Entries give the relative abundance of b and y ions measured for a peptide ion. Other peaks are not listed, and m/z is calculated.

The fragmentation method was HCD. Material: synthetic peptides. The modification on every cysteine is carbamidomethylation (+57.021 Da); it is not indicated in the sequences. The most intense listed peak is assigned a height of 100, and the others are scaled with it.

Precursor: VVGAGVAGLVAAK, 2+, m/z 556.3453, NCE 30
147.1128	5	y1
199.1441	43	b2
218.1499	3	y2
256.1656	24	b3
289.1870	8	y3
327.2027	5	b4
384.2242	10	b5
388.2554	8	y4
483.2926	4	b6
501.3395	2	y5
506.8111	4	y12²⁺
558.3610	16	y6
629.3981	37	y7
728.4665	8	y8
785.4880	33	y9
856.5251	9	y10
913.5466	100	y11
1012.6149	5	y12

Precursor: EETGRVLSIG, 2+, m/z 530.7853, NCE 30
189.1234	62	y2
259.0925	28	b2
276.1554	15	y3
389.2395	4	y4
401.7427	2	y8²⁺
436.7273	11	b8²⁺
573.2627	6	b5
672.3311	9	b6
701.4304	23	y7
785.4152	40	b7
802.4781	96	y8
872.4472	100	b8
931.5208	6	y9

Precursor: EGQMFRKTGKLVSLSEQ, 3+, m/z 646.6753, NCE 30
147.0764	100	y1
187.0713	7	b2
276.1190	44	y2
315.1299	22	b3
363.1510	9	y3
446.1704	13	b4
480.7717	62	y9²⁺
489.7449	32	b8²⁺
518.2557	17	b9²⁺
531.2955	19	y10²⁺
563.2672	12	y5
582.3032	7	b10²⁺
593.2388	21	b5
638.8452	5	b11²⁺
662.3356	7	y6
688.3794	11	b12²⁺
731.8954	16	b13²⁺
749.3399	27	b6
775.4196	9	y7
788.4374	25	b14²⁺
812.4480	4	y14²⁺
831.9534	28	b15²⁺
877.4349	7	b7
896.4747	43	b16²⁺
903.5146	16	y8
904.9880	2	y16²⁺
978.4825	11	b8
1035.5040	13	b9
1163.5990	1	b10

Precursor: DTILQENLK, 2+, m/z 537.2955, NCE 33
147.1128	12	y1
217.0819	28	b2
260.1969	7	y2
330.1660	12	b3
372.7162	3	y6²⁺
374.2398	16	y3
443.2500	1	b4
503.2824	27	y4
631.3409	47	y5
700.3512	3	b6
744.4250	100	y6
857.5091	31	y7

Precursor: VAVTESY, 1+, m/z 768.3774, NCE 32
171.1128	100	b2
182.0812	35	y1
269.1132	94	y2
270.1812	45	b3
371.2289	28	b4
398.1558	9	y3
499.2035	10	y4
500.2715	9	b5
587.3035	9	b6

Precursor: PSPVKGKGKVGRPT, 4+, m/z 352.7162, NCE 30
120.0655	5	y1
185.0921	45	b2
217.1183	16	y2
265.1583	3	y5²⁺
282.1448	4	b3
293.8519	2	b9³⁺
300.5189	3	y9³⁺
357.7165	8	y7²⁺
376.2400	3	y11³⁺
381.2133	5	b4
397.9155	3	b12³⁺
408.5909	76	y12³⁺
421.7640	9	y8²⁺
430.2408	100	y4
437.6016	34	y13³⁺
450.2747	61	y9²⁺
514.3222	95	y10²⁺
529.3093	62	y5
563.8564	55	y11²⁺
612.3828	12	y12²⁺
657.4042	9	y6
714.4257	36	y7
899.5421	16	y9